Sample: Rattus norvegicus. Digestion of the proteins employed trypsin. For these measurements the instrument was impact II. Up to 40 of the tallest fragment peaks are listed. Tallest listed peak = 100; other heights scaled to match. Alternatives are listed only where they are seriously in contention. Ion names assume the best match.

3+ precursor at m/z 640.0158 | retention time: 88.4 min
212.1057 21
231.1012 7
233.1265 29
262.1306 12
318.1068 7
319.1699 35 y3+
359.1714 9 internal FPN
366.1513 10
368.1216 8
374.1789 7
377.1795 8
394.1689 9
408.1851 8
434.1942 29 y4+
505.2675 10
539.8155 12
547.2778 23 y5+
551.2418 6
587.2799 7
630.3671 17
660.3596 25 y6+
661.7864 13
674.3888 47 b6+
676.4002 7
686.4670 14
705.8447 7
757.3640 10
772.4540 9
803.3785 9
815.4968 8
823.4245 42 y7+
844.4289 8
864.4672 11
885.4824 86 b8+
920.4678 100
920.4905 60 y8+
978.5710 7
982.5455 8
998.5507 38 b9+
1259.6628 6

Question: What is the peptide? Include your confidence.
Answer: KLGLDFPNLPYLIDGSR
Reliability: near certain

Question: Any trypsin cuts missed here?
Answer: Missed cleavage count: 1; located after K1.

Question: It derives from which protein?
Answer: Glutathione S-transferase Mu 1 (Gstm1, P04905), residues 52 to 68; number of other genes with the same peptide: 2.

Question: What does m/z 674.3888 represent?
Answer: Identity of m/z 674.3888: b6+ - the first 6 residues (KLGLDF), charge 1+.